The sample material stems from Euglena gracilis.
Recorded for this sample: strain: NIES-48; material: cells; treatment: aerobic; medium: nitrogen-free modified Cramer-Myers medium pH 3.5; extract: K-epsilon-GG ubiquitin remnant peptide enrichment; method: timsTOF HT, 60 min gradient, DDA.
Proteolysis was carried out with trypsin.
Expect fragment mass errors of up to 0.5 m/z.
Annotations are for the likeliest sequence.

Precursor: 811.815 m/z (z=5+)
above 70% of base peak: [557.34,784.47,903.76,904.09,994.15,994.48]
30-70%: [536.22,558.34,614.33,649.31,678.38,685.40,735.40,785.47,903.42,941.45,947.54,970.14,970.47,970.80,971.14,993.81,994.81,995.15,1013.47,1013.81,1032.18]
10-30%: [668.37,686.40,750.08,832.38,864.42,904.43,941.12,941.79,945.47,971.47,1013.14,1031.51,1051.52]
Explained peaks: 678.38 is y6; 735.40 is y7 +G; 864.42 is y15^2; 903.76 is y23^3; 941.45 is y24^3 +L; 970.47 is y25^3 +S; 994.15 is y26^3 +A; 1031.51 is y27^3 +L; 536.22 is b4; 649.31 is b5 +I; 832.38 is b8-18; 945.47 is b9-18
Call: YSVWIGGSILASLSTFQSMWIKKEEYDEAGPGIVHR (90%)
Modified residues: none
Elemental formula: C186H280N46O54S
Monoisotopic mass: 4054.0299 Da
Cleavages seen: 10 of 35
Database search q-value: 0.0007
Protein match: Actin (O65204)
Residues: 339-374
Measured neutral mass: 4054.039 Da